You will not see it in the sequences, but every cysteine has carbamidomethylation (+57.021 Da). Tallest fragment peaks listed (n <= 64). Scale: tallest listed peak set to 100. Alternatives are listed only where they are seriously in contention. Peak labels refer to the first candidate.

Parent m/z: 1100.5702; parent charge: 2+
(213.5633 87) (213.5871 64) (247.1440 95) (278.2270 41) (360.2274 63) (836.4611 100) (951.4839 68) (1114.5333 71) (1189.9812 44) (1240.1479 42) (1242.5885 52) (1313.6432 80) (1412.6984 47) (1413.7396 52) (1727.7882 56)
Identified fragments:
m/z 836.4611: y7
m/z 951.4839: y8
m/z 1114.5333: y9
m/z 1242.5885: y10
m/z 1313.6432: y11
m/z 1412.6984: y12
m/z 247.1440: b2
m/z 360.2274: b3
Top hit: VFLLGEEVAQYDGAYK[Propionyl]VSR (confidence 40%)

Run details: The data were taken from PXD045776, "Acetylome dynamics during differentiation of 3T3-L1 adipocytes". Species of origin: Mus musculus. Sample details: strain: 3T3-L1; material: differentiating adipocyte cells; extract: acetyl-lysine peptide immunoaffinity enrichment. Proteolysis: trypsin. These spectra were measured on Q Exactive HF.